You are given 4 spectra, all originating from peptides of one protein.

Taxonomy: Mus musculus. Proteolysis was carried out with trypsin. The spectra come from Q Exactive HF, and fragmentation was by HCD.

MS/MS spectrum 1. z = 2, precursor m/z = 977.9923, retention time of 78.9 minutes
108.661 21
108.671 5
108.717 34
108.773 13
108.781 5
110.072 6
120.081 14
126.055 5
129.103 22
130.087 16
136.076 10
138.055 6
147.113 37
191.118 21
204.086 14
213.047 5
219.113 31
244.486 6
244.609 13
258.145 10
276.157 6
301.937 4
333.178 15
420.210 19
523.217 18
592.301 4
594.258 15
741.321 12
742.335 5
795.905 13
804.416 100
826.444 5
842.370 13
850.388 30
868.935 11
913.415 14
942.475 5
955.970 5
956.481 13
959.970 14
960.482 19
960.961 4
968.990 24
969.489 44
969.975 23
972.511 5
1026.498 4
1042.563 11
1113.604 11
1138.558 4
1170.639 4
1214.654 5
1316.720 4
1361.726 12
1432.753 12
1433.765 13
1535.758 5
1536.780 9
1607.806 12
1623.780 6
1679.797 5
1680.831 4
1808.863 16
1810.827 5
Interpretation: AFEPATGRVIATFACSGEK (confidence 99%)
Fragment annotation:
120.08 immonium F
129.10 y1-H2O
130.09 y1-NH3
147.11 y1
191.12 a2
219.11 b2
258.15 y2-H2O
276.16 y2
333.18 y3
420.21 y4
523.22 y5
594.26 y6
741.32 y7
795.91 y16-NH3(2+)
804.42 y16(2+)
842.37 y8
868.94 y17(2+)
913.42 y9
942.48 y18(2+)
968.99 precursor-H2O(2+)
969.49 precursor-NH3(2+)
1026.50 y10
1042.56 b10
1113.60 b11
1214.65 b12
1361.73 b13
1432.75 b14
1433.77 b14 isotope
1535.76 b15
1607.81 y16
1679.80 b17
1808.86 b18

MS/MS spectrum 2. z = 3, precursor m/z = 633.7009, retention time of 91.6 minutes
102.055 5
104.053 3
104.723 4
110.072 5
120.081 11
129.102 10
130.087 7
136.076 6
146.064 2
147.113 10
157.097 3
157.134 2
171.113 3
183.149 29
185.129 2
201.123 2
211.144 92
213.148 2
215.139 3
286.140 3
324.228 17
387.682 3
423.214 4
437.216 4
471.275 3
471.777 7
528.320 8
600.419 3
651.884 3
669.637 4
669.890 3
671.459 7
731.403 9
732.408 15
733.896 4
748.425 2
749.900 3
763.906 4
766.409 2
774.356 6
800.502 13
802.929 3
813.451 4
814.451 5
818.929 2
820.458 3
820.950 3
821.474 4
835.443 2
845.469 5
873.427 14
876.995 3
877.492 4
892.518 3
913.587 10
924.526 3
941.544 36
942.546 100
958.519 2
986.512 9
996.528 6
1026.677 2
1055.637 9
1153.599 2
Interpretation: SGLERCQVLLEAARIIK (confidence 99%)
Fragment annotation:
102.06 immonium E
129.10 y1-H2O
130.09 y1-NH3
147.11 y1
387.68 b7(2+)
437.22 b8(2+)
600.42 y5
671.46 y6
763.91 b14(2+)
774.36 b7
800.50 y7
820.46 b15(2+)
821.47 y14(2+)
873.43 b8
877.00 b16(2+)
877.49 b16(2+) isotope
913.59 y8
958.52 a9
986.51 b9
1026.68 y9

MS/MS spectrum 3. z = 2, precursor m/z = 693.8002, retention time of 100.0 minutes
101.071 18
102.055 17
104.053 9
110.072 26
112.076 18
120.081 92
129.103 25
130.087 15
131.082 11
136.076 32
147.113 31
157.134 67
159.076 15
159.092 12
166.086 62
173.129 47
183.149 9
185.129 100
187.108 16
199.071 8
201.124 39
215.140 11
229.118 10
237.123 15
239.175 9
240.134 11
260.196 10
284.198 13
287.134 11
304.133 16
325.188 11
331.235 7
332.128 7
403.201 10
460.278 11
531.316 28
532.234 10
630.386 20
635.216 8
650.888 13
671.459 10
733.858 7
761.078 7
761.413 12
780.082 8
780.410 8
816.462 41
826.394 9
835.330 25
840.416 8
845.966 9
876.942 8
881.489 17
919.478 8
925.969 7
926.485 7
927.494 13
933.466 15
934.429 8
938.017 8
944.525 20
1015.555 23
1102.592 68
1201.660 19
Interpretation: TVCVEMGDVESAF (confidence 99%)
Fragment annotation:
102.06 immonium E
104.05 immonium M
120.08 immonium F
166.09 y1
173.13 a2
201.12 b2
237.12 y2
304.13 b3
332.13 int. CVE
403.20 b4
835.33 b8
Apparently also in the isolation window: ALVSAQWVAEALK (2+), giving y1 147.11, b2 185.13, y2 260.20, b3 284.20, y3 331.24, y4 460.28, y5 531.32, y6 630.39, y7 816.46, y8 944.53, y9 1015.56, y10 1102.59, y11 1201.66

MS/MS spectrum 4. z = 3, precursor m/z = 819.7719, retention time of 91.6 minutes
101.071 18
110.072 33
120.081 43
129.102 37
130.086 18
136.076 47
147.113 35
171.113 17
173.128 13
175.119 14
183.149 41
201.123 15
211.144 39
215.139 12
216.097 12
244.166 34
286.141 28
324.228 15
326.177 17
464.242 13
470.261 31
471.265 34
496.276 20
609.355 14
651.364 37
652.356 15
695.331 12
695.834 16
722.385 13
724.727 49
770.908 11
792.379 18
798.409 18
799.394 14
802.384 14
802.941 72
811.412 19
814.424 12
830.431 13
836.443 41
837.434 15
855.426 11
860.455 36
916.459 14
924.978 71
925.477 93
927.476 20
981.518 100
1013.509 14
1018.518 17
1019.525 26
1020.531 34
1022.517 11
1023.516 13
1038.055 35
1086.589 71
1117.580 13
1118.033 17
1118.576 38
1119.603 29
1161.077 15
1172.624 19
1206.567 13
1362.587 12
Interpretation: LGDPLLEDTRMGPLINAPHLER (confidence 99%)
Fragment annotation:
110.07 immonium H
171.11 b2
175.12 y1
286.14 b3
324.23 int. PLL
326.18 y5(2+)
496.28 b5
609.36 b6
651.36 y5
722.39 y6
724.73 y19(3+)
802.94 y14(2+)
836.44 y7
860.46 y15(2+)
916.46 y16-NH3(2+)
924.98 y16(2+)
925.48 y16(2+) isotope
981.52 y17(2+)
1038.06 y18(2+)
1086.59 y19(2+)
1172.62 y21(2+)

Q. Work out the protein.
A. 4-trimethylaminobutyraldehyde dehydrogenase (Aldh9a1, Q9JLJ2).

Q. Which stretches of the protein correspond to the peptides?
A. AFEPATGRVIATFACSGEK (31-49), SGLERCQVLLEAARIIK (69-85), LGDPLLEDTRMGPLINAPHLER (317-338), TVCVEMGDVESAF (482-494).

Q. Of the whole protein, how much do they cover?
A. Residue count: 71 covered of 494 total (14%).